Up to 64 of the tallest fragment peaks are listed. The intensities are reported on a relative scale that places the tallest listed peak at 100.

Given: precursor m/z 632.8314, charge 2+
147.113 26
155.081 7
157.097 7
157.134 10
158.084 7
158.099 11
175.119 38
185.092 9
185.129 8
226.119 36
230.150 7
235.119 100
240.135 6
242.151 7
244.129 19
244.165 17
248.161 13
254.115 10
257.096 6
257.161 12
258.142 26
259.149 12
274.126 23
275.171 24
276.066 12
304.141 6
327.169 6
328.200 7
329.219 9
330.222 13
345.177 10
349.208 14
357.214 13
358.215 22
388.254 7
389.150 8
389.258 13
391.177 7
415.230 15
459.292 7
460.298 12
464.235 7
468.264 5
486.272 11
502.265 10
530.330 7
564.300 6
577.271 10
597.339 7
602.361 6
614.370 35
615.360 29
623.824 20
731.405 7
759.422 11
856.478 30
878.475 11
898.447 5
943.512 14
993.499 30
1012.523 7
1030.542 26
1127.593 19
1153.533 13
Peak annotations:
147.113: y1 +K
248.161: y2 +T
349.208: y3 +T
464.235: y4 +D
759.422: y7 +PVV
856.478: y8 +P
943.512: y9 +S
1030.542: y10 +S
1127.593: y11 +P
564.300: y11^2
235.119: b2 +HP
230.150: y2-H2O
1012.523: y10-H2O
304.141: b3-H2O
391.177: b4-H2O
898.447: b9-H2O
623.824: precursor-H2O^2
Call: HPSSPPVVDTTK - very high, 99%
Formula: C55H89N15O19 | Share of listed intensity explained: 34% | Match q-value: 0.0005 | Cleavage: one end was not made by the enzyme | Residues the ladder does not order: P6-V8

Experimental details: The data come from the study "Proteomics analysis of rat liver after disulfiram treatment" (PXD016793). Sample from Rattus norvegicus. The sample: strain: Sprague-Dawley; material: liver; treatment: disulfiram; dose: 100 mg/kg body weight; medium: standard diet; time: 12 weeks. The proteins had been digested by trypsin. The spectra come from Q Exactive, and fragmentation was by HCD.